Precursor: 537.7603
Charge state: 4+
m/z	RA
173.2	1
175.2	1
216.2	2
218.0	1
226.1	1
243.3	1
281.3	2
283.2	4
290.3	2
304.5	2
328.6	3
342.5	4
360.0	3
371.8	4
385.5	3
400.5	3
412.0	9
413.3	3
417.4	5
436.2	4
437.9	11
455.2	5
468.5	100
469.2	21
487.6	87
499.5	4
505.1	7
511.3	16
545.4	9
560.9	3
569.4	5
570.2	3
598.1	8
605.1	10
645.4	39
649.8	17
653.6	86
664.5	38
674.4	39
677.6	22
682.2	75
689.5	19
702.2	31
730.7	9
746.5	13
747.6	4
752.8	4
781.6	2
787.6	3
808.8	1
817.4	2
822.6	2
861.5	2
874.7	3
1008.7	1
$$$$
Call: (+57.02)-ASGDKETPPAEGEGHEAPIAK, probability 0.45; alternatively ASGDKE(+57.02)TPPAEGEGHEAPIAK, probability 0.10; alternatively ASGD(+57.02)KETPPAEGEGHEAPIAK, probability 0.10; alternatively ASGDK(+57.02)ETPPAEGEGHEAPIAK, probability 0.05
The site of the modification is ambiguous.
Measured neutral mass: 2147.012 Da
Ion assignments for the first candidate: {"216.2": "b2+", "412.0": "y8++", "468.5": "y14+++", "499.5": "y5+", "505.1": "y10++", "545.4": "y16+++", "569.4": "y11++", "605.1": "y12++", "645.4": "b6+", "653.6": "y13++", "674.4": "y20+++", "702.2": "y14++", "746.5": "b7+", "747.6": "b7+ 13C"}

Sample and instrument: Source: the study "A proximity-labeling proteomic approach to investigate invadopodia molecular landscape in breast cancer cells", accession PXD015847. The specimen is from Homo sapiens. Recorded for this sample: strain: MDA-MB-231; material: cells; extract: avidin pulldown of biotinylated proteins. Cleavage enzyme: trypsin. The measurements were made on LTQ Orbitrap Velos. MS2 resolution: low (0.5 m/z tolerance).